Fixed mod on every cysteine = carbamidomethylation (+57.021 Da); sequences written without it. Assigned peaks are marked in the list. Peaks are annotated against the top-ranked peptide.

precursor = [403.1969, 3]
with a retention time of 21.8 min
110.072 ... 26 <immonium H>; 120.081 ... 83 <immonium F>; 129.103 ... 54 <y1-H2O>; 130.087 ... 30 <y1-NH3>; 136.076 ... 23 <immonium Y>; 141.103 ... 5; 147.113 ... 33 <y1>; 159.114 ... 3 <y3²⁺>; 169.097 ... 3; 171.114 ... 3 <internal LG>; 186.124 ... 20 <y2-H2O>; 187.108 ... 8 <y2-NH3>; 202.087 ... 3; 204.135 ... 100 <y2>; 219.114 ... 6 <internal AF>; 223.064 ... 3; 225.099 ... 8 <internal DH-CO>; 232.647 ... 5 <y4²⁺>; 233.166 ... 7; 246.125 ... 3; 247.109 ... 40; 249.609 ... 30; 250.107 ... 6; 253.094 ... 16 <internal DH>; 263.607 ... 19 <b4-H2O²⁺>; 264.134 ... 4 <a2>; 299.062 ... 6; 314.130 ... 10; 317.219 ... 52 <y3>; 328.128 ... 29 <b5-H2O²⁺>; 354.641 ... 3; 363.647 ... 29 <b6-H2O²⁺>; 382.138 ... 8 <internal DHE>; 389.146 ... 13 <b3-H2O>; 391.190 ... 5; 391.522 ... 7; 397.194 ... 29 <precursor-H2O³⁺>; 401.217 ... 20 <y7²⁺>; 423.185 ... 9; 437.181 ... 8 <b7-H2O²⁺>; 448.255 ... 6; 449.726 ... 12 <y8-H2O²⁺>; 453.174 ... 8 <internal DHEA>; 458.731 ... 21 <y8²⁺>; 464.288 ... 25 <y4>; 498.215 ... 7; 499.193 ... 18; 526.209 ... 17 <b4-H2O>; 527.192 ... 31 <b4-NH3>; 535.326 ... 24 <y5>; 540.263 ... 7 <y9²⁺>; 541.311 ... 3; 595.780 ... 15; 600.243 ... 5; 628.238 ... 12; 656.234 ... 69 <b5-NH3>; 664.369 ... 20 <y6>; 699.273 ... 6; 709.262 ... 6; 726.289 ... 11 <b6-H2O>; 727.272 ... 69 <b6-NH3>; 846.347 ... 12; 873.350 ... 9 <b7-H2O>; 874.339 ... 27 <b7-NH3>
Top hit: QYDHEAFLGK
Confidence: 99%
Modifications: none | Precursor error: +1.6 ppm | Matched intensity: 81% | Protein: Reticulocalbin-1 (RCN1, Q15293) | Protein positions: 57-66 | Species: Homo sapiens

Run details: The material is from Homo sapiens. Ion dissociation was performed by HCD.